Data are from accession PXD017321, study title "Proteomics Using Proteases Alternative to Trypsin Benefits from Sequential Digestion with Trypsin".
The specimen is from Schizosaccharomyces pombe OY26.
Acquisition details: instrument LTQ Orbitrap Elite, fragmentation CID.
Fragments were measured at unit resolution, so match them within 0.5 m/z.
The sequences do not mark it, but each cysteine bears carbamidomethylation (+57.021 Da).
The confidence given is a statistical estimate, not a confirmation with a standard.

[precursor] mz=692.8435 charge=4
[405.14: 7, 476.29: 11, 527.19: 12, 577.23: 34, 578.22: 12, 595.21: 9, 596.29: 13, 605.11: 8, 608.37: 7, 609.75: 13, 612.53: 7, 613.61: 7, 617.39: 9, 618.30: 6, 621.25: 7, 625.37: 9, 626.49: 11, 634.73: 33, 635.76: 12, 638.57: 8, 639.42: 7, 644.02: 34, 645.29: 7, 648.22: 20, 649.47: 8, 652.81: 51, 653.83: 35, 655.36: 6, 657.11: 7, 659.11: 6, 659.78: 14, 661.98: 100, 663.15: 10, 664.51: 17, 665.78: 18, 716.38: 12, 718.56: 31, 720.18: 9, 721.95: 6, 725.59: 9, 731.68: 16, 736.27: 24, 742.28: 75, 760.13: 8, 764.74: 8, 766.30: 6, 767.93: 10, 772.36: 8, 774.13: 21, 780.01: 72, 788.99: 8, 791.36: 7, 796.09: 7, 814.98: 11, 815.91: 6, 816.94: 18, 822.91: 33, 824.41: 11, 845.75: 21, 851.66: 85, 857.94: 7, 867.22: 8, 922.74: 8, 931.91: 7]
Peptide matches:
- DTSQLAAASRSHSKHGVDETLTATER | 99%
Share of listed intensity explained: 31%; Bond coverage: 10 of 25; Precursor neutral mass: 2767.345 Da; Order not shown by the fragments: D1-T2, S3-Q4, A7-H12, K14-E19, T20-L21, T24-R26
Assigned peaks:
405.14 y3 +TER
476.29 y4 +A
577.23 y5 +T
791.36 y7 +TL
772.36 y14++
718.56 y20+++
742.28 y21+++ +A
780.01 y22+++ +L
851.66 y24+++ +SQ
657.11 b13++
578.22 y5 M+1